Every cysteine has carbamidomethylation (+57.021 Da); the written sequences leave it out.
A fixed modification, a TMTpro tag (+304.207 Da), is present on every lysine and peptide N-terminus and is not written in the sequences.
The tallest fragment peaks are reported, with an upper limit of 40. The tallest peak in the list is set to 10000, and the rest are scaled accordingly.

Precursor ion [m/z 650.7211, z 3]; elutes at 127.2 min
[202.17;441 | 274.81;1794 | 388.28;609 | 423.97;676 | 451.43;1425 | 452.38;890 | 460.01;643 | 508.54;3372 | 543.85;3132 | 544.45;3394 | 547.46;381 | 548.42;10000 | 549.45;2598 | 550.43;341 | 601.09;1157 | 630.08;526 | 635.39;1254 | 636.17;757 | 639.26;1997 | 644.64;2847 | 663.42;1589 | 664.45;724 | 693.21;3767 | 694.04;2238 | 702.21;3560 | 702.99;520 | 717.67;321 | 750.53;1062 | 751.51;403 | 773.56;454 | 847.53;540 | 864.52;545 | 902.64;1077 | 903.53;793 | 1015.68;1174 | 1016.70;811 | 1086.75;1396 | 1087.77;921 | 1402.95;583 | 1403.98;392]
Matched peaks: y2 at 548.42 | b10-H2O 2+ at 693.21 | b10 2+ at 702.21 | b6 2+ at 508.54 | b7 2+ at 543.85 | b3 or b9 2+ at 644.64 | y2 isotope at 549.45 | y2 2+ at 274.81 | y3 at 663.42 | y1 at 451.43 | b7 at 1086.75 | b9-H2O 2+ at 635.39 | b6 at 1015.68 | b8 2+ at 601.09 | b5 at 902.64 | y4 at 750.53 | b7 isotope at 1087.77 | b6 isotope at 1016.70 | b5 isotope at 903.53 | y3 isotope at 664.45 | b10 at 1402.95 | y5 at 864.52 | y5-NH3 at 847.53 | b4 at 773.56 | y4 isotope at 751.51 | b10 isotope at 1403.98
Proposed peptide: ILLEELANSDPK
Confidence in the match: secure
Elemental formula: C75[13C]14H150N16[15N]4O27
Calculated mass: 1949.1330 Da
Error: +4.3 ppm
Intensity explained: 78%
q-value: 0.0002
From protein: Lysine-specific demethylase 2A (KDM2A, Q9Y2K7)
Protein positions: 494-505
Observed mass: 1949.141 Da
Stretches of unproven order: I1-E4

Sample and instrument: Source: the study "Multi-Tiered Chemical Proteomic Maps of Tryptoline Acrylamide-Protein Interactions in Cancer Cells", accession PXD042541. Material from Homo sapiens was analysed. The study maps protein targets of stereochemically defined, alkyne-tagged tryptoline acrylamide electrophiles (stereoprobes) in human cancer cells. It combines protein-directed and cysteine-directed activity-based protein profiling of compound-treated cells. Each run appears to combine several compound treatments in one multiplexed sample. Digestion: trypsin. Fragmented using CID. The fragment scans are low resolution (about ±0.5 m/z).